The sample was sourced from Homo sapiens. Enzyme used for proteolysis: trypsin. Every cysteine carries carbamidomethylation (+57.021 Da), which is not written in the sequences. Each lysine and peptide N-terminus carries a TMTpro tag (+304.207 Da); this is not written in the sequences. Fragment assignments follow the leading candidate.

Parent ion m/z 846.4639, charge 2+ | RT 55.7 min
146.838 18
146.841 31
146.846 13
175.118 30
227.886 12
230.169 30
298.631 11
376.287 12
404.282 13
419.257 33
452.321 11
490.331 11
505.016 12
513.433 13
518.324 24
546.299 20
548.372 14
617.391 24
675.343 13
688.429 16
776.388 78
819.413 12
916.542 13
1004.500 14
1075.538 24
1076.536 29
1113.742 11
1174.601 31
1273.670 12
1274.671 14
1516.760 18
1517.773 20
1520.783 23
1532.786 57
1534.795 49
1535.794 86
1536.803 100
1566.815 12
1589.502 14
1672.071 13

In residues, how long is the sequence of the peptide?
It has 13 residues.

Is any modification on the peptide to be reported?
Nope.

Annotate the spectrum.
175.12 = y1 | 419.26 = b1 | 490.33 = a2 | 518.32 = b2 | 546.30 = y5 | 617.39 = b3 | 675.34 = y6 | 688.43 = b4 | 776.39 = y7 | 916.54 = b6 | 1004.50 = y9 | 1075.54 = y10 | 1076.54 = y10+i | 1174.60 = y11 | 1273.67 = y12 | 1274.67 = y12+i

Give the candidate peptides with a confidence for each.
{"NVVALDTEVASNR": "99%"}